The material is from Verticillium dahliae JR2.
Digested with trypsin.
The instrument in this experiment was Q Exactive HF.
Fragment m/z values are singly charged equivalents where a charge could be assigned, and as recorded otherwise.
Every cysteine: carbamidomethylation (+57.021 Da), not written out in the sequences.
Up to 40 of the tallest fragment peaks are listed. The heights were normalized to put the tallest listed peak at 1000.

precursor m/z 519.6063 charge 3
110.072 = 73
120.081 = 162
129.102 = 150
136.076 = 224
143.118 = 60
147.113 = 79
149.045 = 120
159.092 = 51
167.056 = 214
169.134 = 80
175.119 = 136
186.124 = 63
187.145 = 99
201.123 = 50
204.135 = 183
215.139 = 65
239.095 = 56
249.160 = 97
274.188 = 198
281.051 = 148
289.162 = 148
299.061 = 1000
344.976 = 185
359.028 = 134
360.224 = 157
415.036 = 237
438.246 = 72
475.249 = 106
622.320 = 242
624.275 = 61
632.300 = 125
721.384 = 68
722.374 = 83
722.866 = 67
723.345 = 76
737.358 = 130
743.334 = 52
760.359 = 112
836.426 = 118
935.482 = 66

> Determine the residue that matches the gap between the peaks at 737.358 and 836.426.
A gap of 99.068 fits valine (V), residue mass 99.068.

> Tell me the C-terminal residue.
Lysine, i.e. K.

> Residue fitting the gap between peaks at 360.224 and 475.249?
Measured gap 115.025 versus residue mass 115.027: a match to aspartate (D).

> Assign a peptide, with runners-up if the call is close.
  ITGGHGVDVVFDGVGK	firm, 99%

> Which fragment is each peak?
110.072: H immonium, 120.081: F immonium, 129.102: y1-H2O, 147.113: y1, 186.124: y2-H2O, 187.145: a2, 204.135: y2, 215.139: b2, 360.224: y4, 475.249: y5, 721.384: y7, 722.374: y15 2+, 737.358: b8, 836.426: b9, 935.482: b10

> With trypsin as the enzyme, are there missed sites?
No, none.

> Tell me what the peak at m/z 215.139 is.
That's b2 at m/z 215.139, in other words the first 2 residues (IT), charge 1+.

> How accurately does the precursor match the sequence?
The theoretical m/z is 519.6071, which gives an error of -1.5 ppm.